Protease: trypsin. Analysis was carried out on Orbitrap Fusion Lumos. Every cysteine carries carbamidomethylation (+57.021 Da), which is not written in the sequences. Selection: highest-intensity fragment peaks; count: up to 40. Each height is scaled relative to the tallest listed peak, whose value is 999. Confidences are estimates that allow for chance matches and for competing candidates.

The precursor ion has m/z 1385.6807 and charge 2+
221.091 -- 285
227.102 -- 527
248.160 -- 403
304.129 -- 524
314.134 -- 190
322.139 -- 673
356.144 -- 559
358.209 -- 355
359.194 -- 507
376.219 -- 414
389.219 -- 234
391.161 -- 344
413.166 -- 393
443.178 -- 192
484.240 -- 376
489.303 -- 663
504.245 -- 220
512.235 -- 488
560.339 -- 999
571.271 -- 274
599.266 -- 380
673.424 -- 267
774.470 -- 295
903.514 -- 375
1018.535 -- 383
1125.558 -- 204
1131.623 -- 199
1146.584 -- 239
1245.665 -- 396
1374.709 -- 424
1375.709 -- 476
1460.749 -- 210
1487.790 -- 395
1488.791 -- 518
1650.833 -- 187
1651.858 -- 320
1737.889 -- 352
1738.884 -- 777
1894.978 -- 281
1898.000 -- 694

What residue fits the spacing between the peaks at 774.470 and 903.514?
They sit 129.044 apart, and that matches glutamate (E) (residue mass 129.043).

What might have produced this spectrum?
YGTISPEEGVSYLENLDETIALQTK (good)

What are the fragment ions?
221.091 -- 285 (b2)
227.102 -- 527 (int PE)
248.160 -- 403 (y2)
304.129 -- 524 (b3-H2O)
314.134 -- 190 (int SPE)
322.139 -- 673 (b3)
356.144 -- 559 (int PEE)
358.209 -- 355 (y3-H2O)
359.194 -- 507 (y3-NH3)
376.219 -- 414 (y3)
389.219 -- 234 (n/a)
391.161 -- 344 (n/a)
413.166 -- 393 (int PEEG)
443.178 -- 192 (int SPEE)
484.240 -- 376 (n/a)
489.303 -- 663 (y4)
504.245 -- 220 (b5-H2O)
512.235 -- 488 (int PEEGV)
560.339 -- 999 (y5)
571.271 -- 274 (n/a)
599.266 -- 380 (int PEEGVS)
673.424 -- 267 (y6)
774.470 -- 295 (y7)
903.514 -- 375 (y8)
1018.535 -- 383 (y9)
1125.558 -- 204 (n/a)
1131.623 -- 199 (y10)
1146.584 -- 239 (n/a)
1245.665 -- 396 (y11)
1374.709 -- 424 (y12)
1375.709 -- 476 (y12 iso1)
1460.749 -- 210 (n/a)
1487.790 -- 395 (y13)
1488.791 -- 518 (y13 iso1)
1650.833 -- 187 (n/a)
1651.858 -- 320 (n/a)
1737.889 -- 352 (y15)
1738.884 -- 777 (n/a)
1894.978 -- 281 (n/a)
1898.000 -- 694 (n/a)

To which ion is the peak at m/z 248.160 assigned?
Assignment for m/z 248.160: y2, i.e. the last 2 residues (TK), charge 1+.

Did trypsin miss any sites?
No missed sites.

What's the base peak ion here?
The peak at m/z 560.339 is the ion y5, which here means the last 5 residues (ALQTK), charge 1+.

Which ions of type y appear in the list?
y2, y3, y4, y5, y6, y7, y8, y9, y10, y11, y12, y13 and y15.